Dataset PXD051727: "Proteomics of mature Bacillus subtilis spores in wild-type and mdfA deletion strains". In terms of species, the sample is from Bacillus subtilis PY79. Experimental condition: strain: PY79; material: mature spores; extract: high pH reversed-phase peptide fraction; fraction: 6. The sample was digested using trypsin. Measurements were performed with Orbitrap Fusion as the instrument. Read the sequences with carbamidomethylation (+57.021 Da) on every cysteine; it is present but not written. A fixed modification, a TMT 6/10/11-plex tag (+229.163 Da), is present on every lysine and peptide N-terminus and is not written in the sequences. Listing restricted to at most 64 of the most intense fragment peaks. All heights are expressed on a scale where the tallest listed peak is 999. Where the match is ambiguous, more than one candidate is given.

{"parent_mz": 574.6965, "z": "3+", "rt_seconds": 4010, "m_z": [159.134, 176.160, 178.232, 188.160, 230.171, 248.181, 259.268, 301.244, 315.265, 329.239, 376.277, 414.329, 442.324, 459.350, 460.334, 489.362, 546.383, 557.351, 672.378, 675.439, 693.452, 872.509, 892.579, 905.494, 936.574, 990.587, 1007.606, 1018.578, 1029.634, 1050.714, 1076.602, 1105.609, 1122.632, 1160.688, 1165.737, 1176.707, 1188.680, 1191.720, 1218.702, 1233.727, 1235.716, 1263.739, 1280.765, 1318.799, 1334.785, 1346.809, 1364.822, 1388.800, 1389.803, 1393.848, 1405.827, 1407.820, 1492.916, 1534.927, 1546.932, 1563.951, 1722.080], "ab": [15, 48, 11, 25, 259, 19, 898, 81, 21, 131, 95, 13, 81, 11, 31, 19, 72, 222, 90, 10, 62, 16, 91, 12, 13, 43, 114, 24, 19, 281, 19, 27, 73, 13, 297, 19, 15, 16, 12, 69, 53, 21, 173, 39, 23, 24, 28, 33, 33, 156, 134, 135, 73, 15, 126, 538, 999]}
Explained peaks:
1722.08 parent
1165.74 y6
1050.71 y5
230.17 tag ion
557.35 b3
1280.77 y7
1393.85 y8
329.24 b1
376.28 y1
672.38 b4
301.24 a1
442.32 b2
546.38 y3
1233.73 b7
693.45 y4
1346.81 b8
1263.74 y7-NH3
1029.63 b5
489.36 y2
1176.71 b6
414.33 a2
675.44 y4-H2O
Sequence: VLN[Deamidated]DKFGIK
Certainty: 99%
Mods: deamidation on N3; Chemical formula: C72[13C]12H139N14[15N]3O20; Explained intensity: 53%